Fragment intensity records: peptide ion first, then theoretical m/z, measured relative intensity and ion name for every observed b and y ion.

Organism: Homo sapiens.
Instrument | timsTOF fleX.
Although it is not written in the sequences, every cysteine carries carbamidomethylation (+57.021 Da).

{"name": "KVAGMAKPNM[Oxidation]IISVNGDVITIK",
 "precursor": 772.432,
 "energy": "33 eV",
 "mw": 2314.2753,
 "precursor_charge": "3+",
 "masses": [859.488,897.497,915.014,921.484,958.557,978.026,980.534,1009.045,1028.550,1044.533,1044.563,1045.589,1085.092,1094.097,1158.673],
 "heights": [67,20,16,95,16,93,16,61,54,33,100,87,61,98,18],
 "ion": ["y8+","b9+","y17++","b18++","y9+","b19++","y18++","y19++","b20++","b10+","y20++","y10+","b21++","y21++","y11+"]}

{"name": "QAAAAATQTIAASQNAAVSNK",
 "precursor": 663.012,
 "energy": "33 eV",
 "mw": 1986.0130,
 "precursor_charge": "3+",
 "masses": [814.405,831.432,918.464,927.489,989.501,998.527,1060.538,1173.622],
 "heights": [11,25,54,24,95,100,97,27],
 "ion": ["b9+","y8+","y9+","b10+","y10+","b11+","y11+","y12+"]}

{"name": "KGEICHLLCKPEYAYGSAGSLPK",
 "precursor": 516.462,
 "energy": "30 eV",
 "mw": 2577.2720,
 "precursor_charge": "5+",
 "masses": [716.394,734.378,814.393,838.424,850.418,931.950,950.494,951.508,960.461,1111.539,1113.557],
 "heights": [98,69,66,64,100,82,39,43,84,31,52],
 "ion": ["y8+","y14++","y15++","b7+","b14++","b15++","y10+","b8+","b16++","b9+","y11+"]}

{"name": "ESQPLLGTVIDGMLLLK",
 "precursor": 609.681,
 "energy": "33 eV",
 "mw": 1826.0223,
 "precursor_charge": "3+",
 "masses": [789.454,826.430,902.538,925.499,1001.606,1159.676],
 "heights": [100,49,51,17,51,78],
 "ion": ["y7+","b8+","y8+","b9+","y9+","y11+"]}